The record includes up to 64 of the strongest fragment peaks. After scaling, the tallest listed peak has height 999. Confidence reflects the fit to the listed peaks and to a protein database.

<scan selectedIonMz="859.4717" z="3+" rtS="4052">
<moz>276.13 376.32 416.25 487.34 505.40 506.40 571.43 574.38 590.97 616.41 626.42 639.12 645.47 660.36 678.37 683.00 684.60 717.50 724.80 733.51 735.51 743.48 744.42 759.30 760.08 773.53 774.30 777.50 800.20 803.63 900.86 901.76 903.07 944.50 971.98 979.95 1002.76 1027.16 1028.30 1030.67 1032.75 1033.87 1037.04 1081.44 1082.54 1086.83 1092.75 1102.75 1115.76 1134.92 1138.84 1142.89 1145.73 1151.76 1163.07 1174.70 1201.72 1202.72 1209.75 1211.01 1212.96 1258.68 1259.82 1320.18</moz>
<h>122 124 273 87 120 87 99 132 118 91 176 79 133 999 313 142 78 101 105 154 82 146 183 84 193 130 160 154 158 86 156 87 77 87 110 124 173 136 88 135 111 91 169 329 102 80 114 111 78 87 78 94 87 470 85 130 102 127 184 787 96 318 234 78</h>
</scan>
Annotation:
y2 +TR 276.13
y7 777.50
y10++ +ALK(tmt) 660.36
y11++ +D 717.50
y12++ +I 774.30
y18++ 1081.44
y19++ +D 1138.84
b2 +(tmt)-AD 416.25
b3 +A 487.34
b4 +S 574.38
b5 +A 645.47
b6 +Q 773.53
b8 +QE 1030.67
b10 +ID 1258.68
b13++ +ALK(tmt) 900.86
b15++ +SA 979.95
b17++ +LT 1086.83
b19++ +ET 1201.72
b16-H2O++ 1027.16
a9 1115.76
b10 13C 1259.82
Best match: (tmt)-ADASAQQEIDALK(tmt)SALTETR
Confidence: 99%
Chemical formula: C103[13C]8H188N28[15N]2O39
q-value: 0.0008
Residues the ladder does not order: Q7-E8, A11-K13, S14-A15, L16-T17

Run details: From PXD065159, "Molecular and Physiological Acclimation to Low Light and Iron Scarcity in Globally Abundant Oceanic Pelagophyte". organism=Pelagomonas calceolata. Sample conditions: strain: CCMP1756; material: cells; medium: Aquil synthetic seawater; mixed conditions: iron replete, deplete and resupply at high and low light, day and night, plus pooled reference; fraction: 9. The enzyme used for digestion was trypsin. The mass spectrometer used was LTQ Orbitrap Velos, with CID as the fragmentation method. Fragment tolerance: 0.5 m/z.